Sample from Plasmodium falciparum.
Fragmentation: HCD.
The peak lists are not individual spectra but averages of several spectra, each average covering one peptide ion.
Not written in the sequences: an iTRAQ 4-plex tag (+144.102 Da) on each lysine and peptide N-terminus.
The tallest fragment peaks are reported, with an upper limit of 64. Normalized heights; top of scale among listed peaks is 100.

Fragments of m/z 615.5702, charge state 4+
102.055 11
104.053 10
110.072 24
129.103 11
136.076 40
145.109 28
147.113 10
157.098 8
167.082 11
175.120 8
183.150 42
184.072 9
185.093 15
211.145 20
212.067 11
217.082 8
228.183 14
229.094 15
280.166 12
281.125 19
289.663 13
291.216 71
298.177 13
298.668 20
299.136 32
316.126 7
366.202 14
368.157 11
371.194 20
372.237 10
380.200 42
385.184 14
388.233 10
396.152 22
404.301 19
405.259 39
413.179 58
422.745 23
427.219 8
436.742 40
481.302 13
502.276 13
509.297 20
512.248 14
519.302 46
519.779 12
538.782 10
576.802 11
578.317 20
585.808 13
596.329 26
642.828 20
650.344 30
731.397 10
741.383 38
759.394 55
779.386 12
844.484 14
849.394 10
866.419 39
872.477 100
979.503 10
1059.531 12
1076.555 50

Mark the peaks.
{"y(1) +K": 291.216, "y(2) +N": 405.259, "y(3) +N": 519.302, "y(4) +M": 650.344, "y(5) +E": 779.386, "y(6) +S": 866.419, "y(7) +L": 979.503, "y(8) +P": 1076.555, "y(8)++": 538.782, "b(2) +LN": 372.237, "b(3) +H": 509.297, "b(4) +S": 596.329, "b(4)++": 298.668, "b(5) +Y": 759.394, "b(5)++": 380.200, "b(6) +I": 872.477, "b(6)++": 436.742, "b(9)++ +PSN": 585.808, "b(10)++ +N": 642.828, "y(2)-NH3": 388.233, "y(3)-NH3": 502.276, "y(6)-NH3": 849.394, "y(8)-NH3": 1059.531, "b(4)-H2O": 578.317, "b(4)-H2O++": 289.663, "b(5)-H2O": 741.383, "b(5)-H2O++": 371.194, "b(8)-H2O++": 519.779, "b(9)-H2O++": 576.802, "a(3)": 481.302, "a(5)": 731.397, "a(6)": 844.484, "internal PS-CO": 157.098, "internal PS-H2O": 167.082, "internal IP-CO": 183.150, "internal PS": 185.093, "internal IP": 211.145, "internal SE": 217.082, "internal NN": 229.094, "internal IPS-H2O": 280.166, "internal PSN-H2O": 281.125, "internal IPS": 298.177, "internal PSN": 299.136, "internal SNN": 316.126, "internal PSNN": 413.179, "internal PLSE": 427.219, "internal PSNNV": 512.248, "imm(E)": 102.055, "imm(M)": 104.053, "imm(H)": 110.072, "imm(Y)": 136.076, "whole tag": 145.109}

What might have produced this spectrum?
LNHSYIPSNNVPLSEMNNK
Confidence: secure, 99%

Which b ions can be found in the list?
b2, b3, b4, b5, b6, b9 and b10.

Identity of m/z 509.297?
m/z 509.297 is assigned as b(3), that is, the first 3 residues (LNH), charge 1+.

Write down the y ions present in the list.
y1, y2, y3, y4, y5, y6, y7 and y8.